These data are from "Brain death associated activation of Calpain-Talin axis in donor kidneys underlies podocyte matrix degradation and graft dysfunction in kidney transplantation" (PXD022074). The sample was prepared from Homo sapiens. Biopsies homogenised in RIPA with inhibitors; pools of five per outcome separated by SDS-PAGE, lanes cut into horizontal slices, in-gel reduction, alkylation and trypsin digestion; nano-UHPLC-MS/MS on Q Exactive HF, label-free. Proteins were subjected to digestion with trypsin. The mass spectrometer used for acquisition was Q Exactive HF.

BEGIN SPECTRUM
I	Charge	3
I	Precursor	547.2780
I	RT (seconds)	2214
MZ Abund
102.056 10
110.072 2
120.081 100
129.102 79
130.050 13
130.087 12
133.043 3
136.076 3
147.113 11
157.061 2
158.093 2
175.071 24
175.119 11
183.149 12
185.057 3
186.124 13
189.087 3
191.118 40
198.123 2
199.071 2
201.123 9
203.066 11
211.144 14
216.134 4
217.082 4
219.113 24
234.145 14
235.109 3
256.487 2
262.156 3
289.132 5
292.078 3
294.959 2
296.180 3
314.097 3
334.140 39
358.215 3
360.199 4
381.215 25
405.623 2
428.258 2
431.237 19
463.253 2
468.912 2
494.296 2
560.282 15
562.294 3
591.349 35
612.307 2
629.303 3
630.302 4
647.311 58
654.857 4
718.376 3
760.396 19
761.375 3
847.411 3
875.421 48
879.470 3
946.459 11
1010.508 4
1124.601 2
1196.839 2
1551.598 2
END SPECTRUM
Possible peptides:
  DSEGKLMC[Carbamidomethyl]KPIFSK: 0.99
Mods: carbamidomethylation on C8 | Precursor mass error: +0.7 ppm | Bond coverage: 10 of 13 | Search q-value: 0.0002 | Protein's organism: Homo sapiens | Measured neutral mass: 1638.812 Da
Ion assignments: 102.056 = immonium E, 120.081 = immonium F, 129.102 = y1-H2O, 130.087 = y1-NH3, 133.043 = immonium C(cam), 147.113 = y1, 175.071 = a2, 185.057 = b2-H2O, 203.066 = b2, 216.134 = y2-H2O, 234.145 = y2, 296.180 = y5 2+, 314.097 = b3-H2O, 358.215 = internal PIF, 381.215 = y3, 431.237 = y7-H2O 2+, 494.296 = y4, 562.294 = y9 2+, 591.349 = y5, 612.307 = b6-H2O, 630.302 = b6, 654.857 = y11 2+, 879.470 = y7, 1010.508 = y8
Likely co-fragmented peptide: FADLSEAANR, 2+, precursor 547.27. Ions: 175.119 = y1, 219.113 = b2, 334.140 = b3, 360.199 = y3, 560.282 = y5, 647.311 = y6, 760.396 = y7, 875.421 = y8, 946.459 = y9